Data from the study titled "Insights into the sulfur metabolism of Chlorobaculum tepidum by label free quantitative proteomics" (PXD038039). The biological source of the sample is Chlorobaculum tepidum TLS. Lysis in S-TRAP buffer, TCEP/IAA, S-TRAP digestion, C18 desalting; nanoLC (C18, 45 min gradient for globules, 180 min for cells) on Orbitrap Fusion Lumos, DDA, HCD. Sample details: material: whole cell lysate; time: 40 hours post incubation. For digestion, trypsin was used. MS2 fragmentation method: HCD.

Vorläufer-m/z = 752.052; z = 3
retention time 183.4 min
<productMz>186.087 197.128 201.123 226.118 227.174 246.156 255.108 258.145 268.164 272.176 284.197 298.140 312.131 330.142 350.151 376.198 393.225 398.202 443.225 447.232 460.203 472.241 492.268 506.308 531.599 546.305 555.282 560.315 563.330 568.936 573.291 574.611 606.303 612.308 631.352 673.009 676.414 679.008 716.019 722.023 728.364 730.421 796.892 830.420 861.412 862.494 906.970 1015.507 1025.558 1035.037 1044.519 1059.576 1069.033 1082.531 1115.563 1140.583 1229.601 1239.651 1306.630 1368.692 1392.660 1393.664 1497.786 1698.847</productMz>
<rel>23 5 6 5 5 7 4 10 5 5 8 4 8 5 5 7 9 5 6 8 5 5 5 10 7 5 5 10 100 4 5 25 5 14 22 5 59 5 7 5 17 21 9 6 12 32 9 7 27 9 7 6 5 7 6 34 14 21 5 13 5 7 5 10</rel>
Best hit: NASGLLSDKEVDYWLGLFAR (prob. 0.99)
Elemental formula: C103H156N26O31; Calculated monoisotopic mass: 2253.1430 Da; Share of listed intensity explained: 63%; Cleavages seen: 14 of 19; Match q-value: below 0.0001; Species: Chlorobaculum tepidum; Stretches of unproven order: N1-A2, S3-G4, S7-K9, A19-R20
Peak assignments: 186.09 b2; 201.12 internal LS; 227.17 internal LL; 246.16 y2; 255.11 b3-H2O; 258.15 internal KE; 284.20 internal GLL; 312.13 b4-H2O; 330.14 b4; 350.15 internal YW; 376.20 y3-NH3; 393.23 y3; 443.23 b5; 460.20 internal SDKE; 472.24 internal DKEV; 506.31 y4; 546.31 y5-NH3; 563.33 y5; 606.30 b12-H2O^2; 676.41 y6; 862.49 y7; 1015.51 b10; 1025.56 y8; 1035.04 y18^2; 1140.58 y9; 1229.60 b12; 1239.65 y10; 1368.69 y11; 1392.66 b13; 1393.66 b13+i; 1698.85 y14